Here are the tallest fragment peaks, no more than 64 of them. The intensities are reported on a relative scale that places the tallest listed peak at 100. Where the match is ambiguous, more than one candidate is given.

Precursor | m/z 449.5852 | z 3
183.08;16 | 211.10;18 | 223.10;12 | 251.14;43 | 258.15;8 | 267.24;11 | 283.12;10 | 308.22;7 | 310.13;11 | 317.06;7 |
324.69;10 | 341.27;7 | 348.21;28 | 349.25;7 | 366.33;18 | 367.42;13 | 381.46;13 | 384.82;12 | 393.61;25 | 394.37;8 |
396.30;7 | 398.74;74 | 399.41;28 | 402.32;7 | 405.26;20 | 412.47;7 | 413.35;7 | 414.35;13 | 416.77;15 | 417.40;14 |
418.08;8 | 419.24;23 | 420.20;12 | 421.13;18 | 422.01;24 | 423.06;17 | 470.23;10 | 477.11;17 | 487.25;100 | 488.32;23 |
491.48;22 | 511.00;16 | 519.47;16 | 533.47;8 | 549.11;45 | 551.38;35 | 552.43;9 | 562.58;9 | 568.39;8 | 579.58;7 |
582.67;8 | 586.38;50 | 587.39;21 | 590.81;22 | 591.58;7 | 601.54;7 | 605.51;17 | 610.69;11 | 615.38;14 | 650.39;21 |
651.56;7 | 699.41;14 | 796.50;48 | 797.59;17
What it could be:
1. HLDGKPLVPNEK, 0.99
Modifications: none
Formula: C60H99N17O18
Calculated mass: 1345.7354 Da
Mass error: -1.2 ppm
Matched intensity: 55%
Cleavages seen: 7 of 11
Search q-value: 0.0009
Protein: Advanced glycosylation end product-specific receptor (AGER, Q15109)
Protein's organism: Homo sapiens
Observed mass: 1345.734 Da
Residues the ladder does not order: G4-K5, P9-K12
Explained peaks: [(487.25, "y4+"), (398.74, "y7++"), (586.38, "y5+"), (796.50, "y7+"), (549.11, "y10++"), (251.14, "b2+"), (551.38, "b5+"), (348.21, "b3-H2O+"), (488.32, "y4+ M+1"), (491.48, "y9++"), (587.39, "y5+ M+1"), (405.26, "b4-H2O+"), (366.33, "b3+ or y10+++"), (605.51, "y11++"), (797.59, "y7+ M+1"), (699.41, "y6+"), (381.46, "b7++"), (470.23, "y4-NH3+ or b9-H2O++"), (324.69, "b6++"), (552.43, "b5+ M+1"), (258.15, "y2-H2O+"), (568.39, "y5-H2O+"), (341.27, "y6-H2O++")]

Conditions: The biological material was derived from Homo sapiens. Sample conditions: material: plasma; extract: pull-down eluate, SDS-PAGE gel band, trypsin and chymotrypsin in-gel digest; fraction: gel spot 36. Proteins were proteolysed with trypsin. Which instrument and fragmentation? LTQ Orbitrap and CID. Low-resolution MS/MS; allow 0.5 m/z on fragment masses.